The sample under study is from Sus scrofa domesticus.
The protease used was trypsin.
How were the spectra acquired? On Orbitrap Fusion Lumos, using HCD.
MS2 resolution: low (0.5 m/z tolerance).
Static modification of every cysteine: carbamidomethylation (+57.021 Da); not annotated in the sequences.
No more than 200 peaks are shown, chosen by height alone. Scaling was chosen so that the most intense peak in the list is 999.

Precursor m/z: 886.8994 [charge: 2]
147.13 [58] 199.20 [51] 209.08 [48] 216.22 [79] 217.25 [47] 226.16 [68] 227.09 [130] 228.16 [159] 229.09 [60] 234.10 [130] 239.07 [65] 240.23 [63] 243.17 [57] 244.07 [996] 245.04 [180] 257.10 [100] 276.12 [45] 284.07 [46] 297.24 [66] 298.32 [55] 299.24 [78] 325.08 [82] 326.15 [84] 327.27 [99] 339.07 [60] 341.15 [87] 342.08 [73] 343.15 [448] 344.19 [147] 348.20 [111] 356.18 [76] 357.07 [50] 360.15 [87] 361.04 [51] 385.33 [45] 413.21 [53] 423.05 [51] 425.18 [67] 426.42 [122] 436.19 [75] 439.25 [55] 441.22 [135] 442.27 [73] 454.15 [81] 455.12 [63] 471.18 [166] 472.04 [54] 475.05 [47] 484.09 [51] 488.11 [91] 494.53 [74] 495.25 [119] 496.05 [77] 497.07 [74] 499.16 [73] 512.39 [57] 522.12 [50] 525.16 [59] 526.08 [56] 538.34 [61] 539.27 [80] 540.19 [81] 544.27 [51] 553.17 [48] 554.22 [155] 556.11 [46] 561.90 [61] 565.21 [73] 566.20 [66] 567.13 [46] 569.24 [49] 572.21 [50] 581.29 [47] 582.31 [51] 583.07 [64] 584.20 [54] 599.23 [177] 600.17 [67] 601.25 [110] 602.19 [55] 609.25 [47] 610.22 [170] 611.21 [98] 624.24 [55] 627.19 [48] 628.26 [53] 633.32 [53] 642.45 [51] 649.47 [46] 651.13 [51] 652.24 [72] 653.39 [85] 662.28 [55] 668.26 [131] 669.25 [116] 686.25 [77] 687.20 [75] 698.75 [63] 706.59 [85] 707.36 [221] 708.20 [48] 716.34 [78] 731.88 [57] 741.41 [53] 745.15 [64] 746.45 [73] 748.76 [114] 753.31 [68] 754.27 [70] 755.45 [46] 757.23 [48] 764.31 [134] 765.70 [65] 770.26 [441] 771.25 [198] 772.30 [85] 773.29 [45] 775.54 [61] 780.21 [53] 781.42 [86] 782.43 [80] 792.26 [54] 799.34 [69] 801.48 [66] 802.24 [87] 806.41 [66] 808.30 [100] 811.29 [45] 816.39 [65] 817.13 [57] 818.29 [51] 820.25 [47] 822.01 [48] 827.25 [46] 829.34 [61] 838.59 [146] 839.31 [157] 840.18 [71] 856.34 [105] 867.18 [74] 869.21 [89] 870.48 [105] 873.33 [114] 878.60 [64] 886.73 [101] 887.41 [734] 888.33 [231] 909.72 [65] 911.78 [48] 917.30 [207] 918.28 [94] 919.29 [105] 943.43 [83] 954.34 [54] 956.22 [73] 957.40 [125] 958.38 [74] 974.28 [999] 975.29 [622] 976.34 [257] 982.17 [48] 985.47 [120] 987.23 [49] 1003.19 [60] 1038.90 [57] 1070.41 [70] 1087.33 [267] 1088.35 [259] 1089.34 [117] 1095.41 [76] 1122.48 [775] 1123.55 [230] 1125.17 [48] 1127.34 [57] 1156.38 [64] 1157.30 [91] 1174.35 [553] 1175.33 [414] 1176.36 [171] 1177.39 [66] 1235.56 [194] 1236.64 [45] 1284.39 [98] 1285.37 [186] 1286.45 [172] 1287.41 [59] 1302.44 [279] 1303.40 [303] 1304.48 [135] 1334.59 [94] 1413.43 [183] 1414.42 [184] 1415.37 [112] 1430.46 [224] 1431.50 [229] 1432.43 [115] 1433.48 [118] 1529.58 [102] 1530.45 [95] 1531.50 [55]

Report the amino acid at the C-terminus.
K, lysine.

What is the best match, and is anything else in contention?
* DQVQQSLGFCDFNSK 99%

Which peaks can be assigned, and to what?
  147.13 y1 +K
  234.10 y2 +S
  348.20 y3 +N
  495.25 y4 +F
  610.22 y5 +D
  770.26 y6 +C
  917.30 y7 +F
  974.28 y8 +G
  1087.33 y9 +L
  1174.35 y10 +S
  1302.44 y11 +Q
  1430.46 y12 +Q
  1529.58 y13 +V
  244.07 b2 +DQ
  343.15 b3 +V
  471.18 b4 +Q
  599.23 b5 +Q
  686.25 b6 +S
  799.34 b7 +L
  856.34 b8 +G
  1156.38 y10-H2O
  227.09 b2-NH3
  325.08 b3-H2O
  326.15 b3-NH3
  454.15 b4-NH3
  581.29 b5-H2O
  668.26 b6-H2O
  781.42 b7-H2O
  839.31 b8-NH3
  985.47 b9-H2O
  472.04 b4 iso1
  600.17 b5 iso1
  771.25 y6 iso1
  840.18 b8-NH3 iso1
  918.28 y7 iso1
  975.29 y8 iso1
  1175.33 y10 iso1
  1431.50 y12 iso1
  1530.45 y13 iso1

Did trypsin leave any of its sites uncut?
There are none.

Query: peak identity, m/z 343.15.
m/z 343.15 is labelled b3, which refers to the first 3 residues (DQV), charge 1+.

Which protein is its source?
Complement C1q subcomponent subunit A (C1QA, Q69DL0), residues 183 to 197.

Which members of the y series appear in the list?
y1, y2, y3, y4, y5, y6, y7, y8, y9, y10, y11, y12 and y13.